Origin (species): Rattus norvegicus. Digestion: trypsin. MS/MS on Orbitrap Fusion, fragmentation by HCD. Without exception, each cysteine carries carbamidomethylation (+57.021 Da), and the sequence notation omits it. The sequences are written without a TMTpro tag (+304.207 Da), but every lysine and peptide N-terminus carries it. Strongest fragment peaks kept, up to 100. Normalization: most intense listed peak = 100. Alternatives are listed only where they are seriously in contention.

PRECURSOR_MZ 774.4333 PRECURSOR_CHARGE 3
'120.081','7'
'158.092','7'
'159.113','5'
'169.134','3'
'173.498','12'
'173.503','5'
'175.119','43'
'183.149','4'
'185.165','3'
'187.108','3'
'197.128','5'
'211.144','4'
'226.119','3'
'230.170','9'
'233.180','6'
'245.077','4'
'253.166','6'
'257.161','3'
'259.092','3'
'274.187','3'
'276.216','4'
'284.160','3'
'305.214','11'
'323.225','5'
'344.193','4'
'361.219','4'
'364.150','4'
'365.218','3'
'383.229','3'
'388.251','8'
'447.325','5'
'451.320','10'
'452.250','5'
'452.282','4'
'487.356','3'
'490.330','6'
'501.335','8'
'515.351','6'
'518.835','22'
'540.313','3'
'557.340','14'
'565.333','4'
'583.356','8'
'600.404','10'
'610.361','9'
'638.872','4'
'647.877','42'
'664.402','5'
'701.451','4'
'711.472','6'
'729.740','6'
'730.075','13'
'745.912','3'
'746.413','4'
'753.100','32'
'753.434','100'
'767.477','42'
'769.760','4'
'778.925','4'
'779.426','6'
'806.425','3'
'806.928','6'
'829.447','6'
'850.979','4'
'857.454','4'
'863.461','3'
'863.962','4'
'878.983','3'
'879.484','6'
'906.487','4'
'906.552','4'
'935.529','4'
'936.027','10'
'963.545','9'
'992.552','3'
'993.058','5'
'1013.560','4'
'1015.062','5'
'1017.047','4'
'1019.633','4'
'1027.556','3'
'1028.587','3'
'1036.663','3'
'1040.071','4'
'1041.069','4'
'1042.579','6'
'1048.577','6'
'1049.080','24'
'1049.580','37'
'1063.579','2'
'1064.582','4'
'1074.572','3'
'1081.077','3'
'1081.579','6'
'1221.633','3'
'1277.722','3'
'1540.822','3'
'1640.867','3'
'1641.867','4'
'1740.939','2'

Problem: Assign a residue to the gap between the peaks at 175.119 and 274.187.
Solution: Taking the difference yields 99.068, in agreement with valine (V), residue mass 99.068.

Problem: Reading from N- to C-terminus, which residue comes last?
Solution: Arginine (R)

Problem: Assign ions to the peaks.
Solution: 175.119 is y1, 647.877 is y11^2, 767.477 is y7, 753.100 is prec-CH4SO^3, 518.835 is y9^2, 557.340 is y5, 305.214 is cleaved tag, 600.404 is b3-CH4SO, 963.545 is b6-CH4SO, 501.335 is b2-CH4SO, 583.356 is y10^2, 120.081 is imm(F), 158.092 is y1-NH3, 779.426 is y13^2 isotope, 829.447 is y14^2, 879.484 is y15^2 isotope, 452.250 is b1, 664.402 is b3, 701.451 is b4-CH4SO, 565.333 is b2, 935.529 is y16^2, 364.150 is int TFD, 344.193 is y3-NH3, 638.872 is y11-H2O^2, 1019.633 is y9-NH3, 361.219 is y3, 906.552 is y8-NH3, 1641.867 is y14-NH3 isotope, 778.925 is y13^2, 383.229 is int PVSV, 540.313 is y5-NH3, 257.161 is y2-NH3, 274.187 is y2, 1640.867 is y14-NH3, 1221.633 is b8-CH4SO, 878.983 is y15^2, 1036.663 is y9, 1277.722 is y11-NH3, 284.160 is int PVS

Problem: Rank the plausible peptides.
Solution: M[Oxidation]LVTFDEELRPLPVSVR (99%)

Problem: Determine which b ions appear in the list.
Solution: b1, b2 and b3.

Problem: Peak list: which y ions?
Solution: y1, y2, y3, y5, y7, y9, y10, y11, y13, y14, y15 and y16.